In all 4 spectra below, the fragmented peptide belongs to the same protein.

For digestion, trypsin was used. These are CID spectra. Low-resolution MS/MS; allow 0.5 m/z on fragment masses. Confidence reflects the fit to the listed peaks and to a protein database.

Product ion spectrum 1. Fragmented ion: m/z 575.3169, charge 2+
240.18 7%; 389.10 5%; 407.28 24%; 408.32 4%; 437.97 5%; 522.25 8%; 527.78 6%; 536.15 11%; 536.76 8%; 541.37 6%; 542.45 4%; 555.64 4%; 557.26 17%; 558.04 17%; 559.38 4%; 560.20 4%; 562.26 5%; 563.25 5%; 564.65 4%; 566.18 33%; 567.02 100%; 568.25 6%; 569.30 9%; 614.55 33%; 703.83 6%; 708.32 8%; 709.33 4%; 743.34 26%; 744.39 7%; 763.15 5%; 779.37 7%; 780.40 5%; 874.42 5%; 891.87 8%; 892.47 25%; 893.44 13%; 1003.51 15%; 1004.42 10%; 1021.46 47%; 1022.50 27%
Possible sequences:
1. KELAWDFIK	confident, 99%
Ion assignments: 240.18 (b2-H2O) | 407.28 (y3) | 408.32 (y3 M+1) | 522.25 (y4) | 566.18 (precursor-H2O^2) | 708.32 (y5) | 709.33 (y5 M+1) | 743.34 (b6) | 744.39 (b6 M+1) | 779.37 (y6) | 874.42 (y7-H2O) | 892.47 (y7) | 893.44 (y7 M+1) | 1003.51 (b8) | 1004.42 (b8 M+1) | 1021.46 (y8) | 1022.50 (y8 M+1)

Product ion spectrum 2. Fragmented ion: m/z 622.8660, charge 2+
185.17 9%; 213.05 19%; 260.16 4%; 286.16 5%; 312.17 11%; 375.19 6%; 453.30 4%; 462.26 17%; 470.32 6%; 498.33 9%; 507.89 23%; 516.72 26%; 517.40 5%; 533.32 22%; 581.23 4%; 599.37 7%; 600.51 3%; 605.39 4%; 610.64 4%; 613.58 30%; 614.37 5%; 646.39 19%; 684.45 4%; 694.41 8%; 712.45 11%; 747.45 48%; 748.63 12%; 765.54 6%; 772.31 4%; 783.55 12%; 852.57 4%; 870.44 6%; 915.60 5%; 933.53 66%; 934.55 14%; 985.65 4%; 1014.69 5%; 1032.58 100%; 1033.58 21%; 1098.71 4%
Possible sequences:
1. LVVWTLASDLK	confident, 99%
Ion assignments: 185.17 (a2) | 213.05 (b2) | 260.16 (y2) | 312.17 (b3) | 375.19 (y3) | 462.26 (y4) | 470.32 (a4) | 498.33 (b4) | 507.89 (y9-H2O^2) | 516.72 (y9^2) | 533.32 (y5) | 581.23 (b5-H2O) | 599.37 (b5) | 600.51 (b5 M+1) | 613.58 (precursor-H2O^2) | 646.39 (y6) | 684.45 (a6) | 694.41 (b6-H2O) | 712.45 (b6) | 747.45 (y7) | 748.63 (y7 M+1) | 765.54 (b7-H2O) | 783.55 (b7) | 852.57 (b8-H2O) | 870.44 (b8) | 915.60 (y8-H2O) | 933.53 (y8) | 934.55 (y8 M+1) | 985.65 (b9) | 1014.69 (y9-H2O) | 1032.58 (y9) | 1033.58 (y9 M+1) | 1098.71 (b10)

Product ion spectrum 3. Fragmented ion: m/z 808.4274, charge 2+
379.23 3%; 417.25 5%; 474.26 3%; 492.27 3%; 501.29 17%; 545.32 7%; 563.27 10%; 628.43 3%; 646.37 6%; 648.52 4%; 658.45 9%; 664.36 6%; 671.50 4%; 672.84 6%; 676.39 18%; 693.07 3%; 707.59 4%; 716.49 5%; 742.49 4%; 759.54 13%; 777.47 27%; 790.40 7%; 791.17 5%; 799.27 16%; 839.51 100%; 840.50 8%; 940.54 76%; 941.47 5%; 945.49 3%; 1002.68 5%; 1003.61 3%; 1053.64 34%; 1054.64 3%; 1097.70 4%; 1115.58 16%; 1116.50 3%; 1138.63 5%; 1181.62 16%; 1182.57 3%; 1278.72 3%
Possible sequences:
1. AISYQITPAGIYYR	confident, 99%
Ion assignments: 417.25 (b4-H2O) | 501.29 (y3) | 545.32 (b5-H2O) | 563.27 (b5) | 648.52 (a6) | 658.45 (b6-H2O) | 671.50 (y5) | 672.84 (y11^2) | 676.39 (b6) | 716.49 (y12^2) | 742.49 (y6) | 759.54 (b7-H2O) | 777.47 (b7) | 799.27 (precursor-H2O^2) | 839.51 (y7) | 840.50 (y7 M+1) | 940.54 (y8) | 941.47 (y8 M+1) | 945.49 (b9) | 1002.68 (b10) | 1003.61 (b10 M+1) | 1053.64 (y9) | 1054.64 (y9 M+1) | 1097.70 (b11-H2O) | 1115.58 (b11) | 1116.50 (b11 M+1) | 1181.62 (y10) | 1182.57 (y10 M+1) | 1278.72 (b12)

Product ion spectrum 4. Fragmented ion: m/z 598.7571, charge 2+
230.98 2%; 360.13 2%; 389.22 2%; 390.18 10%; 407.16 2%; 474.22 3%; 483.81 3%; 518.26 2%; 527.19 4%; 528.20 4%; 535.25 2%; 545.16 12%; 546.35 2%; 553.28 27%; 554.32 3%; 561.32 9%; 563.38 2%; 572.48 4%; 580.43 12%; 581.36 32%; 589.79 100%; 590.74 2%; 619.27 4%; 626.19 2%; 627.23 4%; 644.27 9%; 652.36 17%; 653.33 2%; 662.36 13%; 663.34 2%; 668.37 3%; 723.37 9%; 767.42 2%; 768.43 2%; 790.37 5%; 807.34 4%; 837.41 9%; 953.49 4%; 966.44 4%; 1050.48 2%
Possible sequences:
1. DDENAVYGGEK	confident, 99%
Ion assignments: 360.13 (b3) | 390.18 (y4) | 474.22 (b4) | 483.81 (y9^2) | 527.19 (b5-H2O) | 535.25 (y5-H2O) | 545.16 (b5) | 546.35 (b5 M+1) | 553.28 (y5) | 554.32 (y5 M+1) | 589.79 (precursor-H2O^2) | 627.23 (b6-NH3) | 644.27 (b6) | 652.36 (y6) | 653.33 (y6 M+1) | 723.37 (y7) | 790.37 (b7-NH3) | 807.34 (b7) | 837.41 (y8) | 966.44 (y9) | 1050.48 (b10)

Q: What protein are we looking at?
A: Multiple sugar transport system substrate-binding protein (SAMN02745229_02958, A0A1M6AGV5, Butyrivibrio fibrisolvens).

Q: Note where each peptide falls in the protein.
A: LVVWTLASDLK (52-62), AISYQITPAGIYYR (152-165), KELAWDFIK (351-359), DDENAVYGGEK (391-401).

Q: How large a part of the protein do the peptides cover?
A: The coverage comes to 45 of 465 residues, or 10%.